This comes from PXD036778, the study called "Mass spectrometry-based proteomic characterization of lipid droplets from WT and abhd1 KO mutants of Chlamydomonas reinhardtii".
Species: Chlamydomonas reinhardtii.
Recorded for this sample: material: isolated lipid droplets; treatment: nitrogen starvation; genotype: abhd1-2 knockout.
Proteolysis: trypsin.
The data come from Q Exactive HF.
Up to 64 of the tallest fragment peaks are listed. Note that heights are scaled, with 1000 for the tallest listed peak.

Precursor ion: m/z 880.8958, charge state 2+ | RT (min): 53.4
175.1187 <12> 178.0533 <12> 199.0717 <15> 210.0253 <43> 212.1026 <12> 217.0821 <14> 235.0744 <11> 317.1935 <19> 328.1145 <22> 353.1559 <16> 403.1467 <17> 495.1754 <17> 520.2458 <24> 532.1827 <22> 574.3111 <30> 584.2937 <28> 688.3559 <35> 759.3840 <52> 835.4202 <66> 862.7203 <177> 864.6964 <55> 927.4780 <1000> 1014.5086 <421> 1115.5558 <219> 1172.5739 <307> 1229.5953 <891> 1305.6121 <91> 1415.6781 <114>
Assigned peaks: y1 = 175.1187, y3 = 317.1935, y5 = 574.3111, y6 = 688.3559, y7 = 759.3840, y9 = 927.4780, y10 = 1014.5086, y11 = 1115.5558, y12 = 1172.5739, y13 = 1229.5953, y15 = 1415.6781, b2 = 217.0821, b4 = 403.1467, b5 = 532.1827, b2-H2O = 199.0717, b3-H2O = 328.1145
Possible sequences: {"DTEGEGGTSPAANAWAAR": "high"}
Precursor error: +0.5 ppm
Organism: Chlamydomonas reinhardtii
Measured neutral mass: 1759.777 Da
Order taken from the database: D1-T2, P10-A11, A14-W15